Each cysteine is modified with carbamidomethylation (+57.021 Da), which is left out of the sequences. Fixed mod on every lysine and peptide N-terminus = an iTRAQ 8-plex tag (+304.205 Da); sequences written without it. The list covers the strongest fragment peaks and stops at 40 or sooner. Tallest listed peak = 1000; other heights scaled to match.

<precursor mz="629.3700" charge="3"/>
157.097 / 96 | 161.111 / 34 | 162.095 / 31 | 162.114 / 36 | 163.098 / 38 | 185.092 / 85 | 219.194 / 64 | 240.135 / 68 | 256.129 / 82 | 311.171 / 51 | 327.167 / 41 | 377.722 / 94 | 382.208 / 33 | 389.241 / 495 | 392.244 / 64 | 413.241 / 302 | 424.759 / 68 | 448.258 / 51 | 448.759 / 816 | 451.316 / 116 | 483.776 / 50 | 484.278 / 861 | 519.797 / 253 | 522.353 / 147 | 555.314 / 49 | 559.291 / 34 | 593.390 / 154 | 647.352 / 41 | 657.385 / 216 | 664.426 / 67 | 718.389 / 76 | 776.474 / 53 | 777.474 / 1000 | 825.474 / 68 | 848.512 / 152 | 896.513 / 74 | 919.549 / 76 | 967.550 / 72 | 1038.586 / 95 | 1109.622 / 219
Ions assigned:
451.316,y1
522.353,y2
593.390,y3
664.426,y4
777.474,y5
389.241,y5++
848.512,y6
424.759,y6++
919.549,y7
392.244,b1
657.385,b4
825.474,b6
896.513,b7
967.550,b8
1038.586,b9
1109.622,b10
157.097,internal-AP[Oxidation]-CO
185.092,internal-AP[Oxidation]
240.135,internal-APA
256.129,internal-AAP[Oxidation]
311.171,internal-APAA
327.167,internal-AAAP[Oxidation]
382.208,internal-PAAAA
Candidates, best first:
- SPPAPAAAAAP[Oxidation]AAAK, almost certain, 99%
Modified residues: oxidation on P11 | Chemical formula: C70[13C]14H140N22[15N]2O24 | Precursor mass error: -0.1 ppm | Explained intensity: 55% | Bonds covered: 11 of 14 | Order not shown by the fragments: P2-A4, P5-A6

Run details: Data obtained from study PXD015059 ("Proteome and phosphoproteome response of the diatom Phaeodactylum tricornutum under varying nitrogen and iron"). The specimen is from Phaeodactylum tricornutum. Recorded for this sample: material: cells; fraction: fraction 2. The instrument used was LTQ Orbitrap Velos.